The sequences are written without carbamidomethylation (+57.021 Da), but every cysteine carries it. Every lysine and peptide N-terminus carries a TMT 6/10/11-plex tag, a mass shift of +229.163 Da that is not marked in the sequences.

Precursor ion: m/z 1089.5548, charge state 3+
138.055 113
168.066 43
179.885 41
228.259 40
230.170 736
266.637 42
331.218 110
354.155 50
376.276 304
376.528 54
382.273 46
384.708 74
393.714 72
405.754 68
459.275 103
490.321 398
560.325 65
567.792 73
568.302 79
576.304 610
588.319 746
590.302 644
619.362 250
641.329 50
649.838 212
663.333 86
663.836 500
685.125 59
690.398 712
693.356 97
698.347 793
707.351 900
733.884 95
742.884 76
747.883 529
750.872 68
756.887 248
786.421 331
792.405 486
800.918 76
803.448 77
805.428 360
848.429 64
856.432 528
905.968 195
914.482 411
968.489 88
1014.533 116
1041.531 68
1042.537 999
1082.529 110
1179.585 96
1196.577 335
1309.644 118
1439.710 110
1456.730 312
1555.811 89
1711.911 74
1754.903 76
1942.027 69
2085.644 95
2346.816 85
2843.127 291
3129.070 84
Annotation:
  376.276 y1+ +K
  490.321 y2+ +N
  619.362 y3+ +E
  690.398 y4+ +A
  805.428 y5+ +D
  968.489 y6+ +Y
  1082.529 y7+ +N
  1196.577 y8+ +N
  1456.730 y10+ +FL
  1754.903 y13+ +AQV
  331.218 b1+ +T
  459.275 b2+ +Q
  588.319 b3+ +E
  786.421 b5+ +PT
  914.482 b6+ +Q
  1042.537 b7+ +Q
  590.302 b8++ +H
  663.836 b9++ +F
  707.351 b10++ +S
  756.887 b11++ +V
  792.405 b12++ +A
  856.432 b13++ +Q
  905.968 b14++ +V
  1439.710 y10-NH3+
  698.347 b10-H2O++
  747.883 b11-H2O++
  560.325 a3+
  230.170 cleaved tag
Peptide call: TQEPTQQHFSVAQVFLNNYDAENK (confidence 99%)
Formula: C139[13C]8H222N36[15N]2O46; Calculated mass: 3265.6410 Da; Taxon: Homo sapiens; Measured neutral mass: 3265.643 Da; Stretches of unproven order: P4-T5, F15-L16

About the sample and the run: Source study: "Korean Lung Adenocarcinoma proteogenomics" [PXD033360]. Derived from Homo sapiens. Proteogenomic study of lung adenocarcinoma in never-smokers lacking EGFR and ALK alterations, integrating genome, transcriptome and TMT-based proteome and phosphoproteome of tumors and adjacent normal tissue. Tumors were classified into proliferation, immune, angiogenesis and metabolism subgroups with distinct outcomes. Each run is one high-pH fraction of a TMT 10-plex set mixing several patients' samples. The proteins had been digested by trypsin. Fragment spectra were generated by HCD and measured on Q Exactive.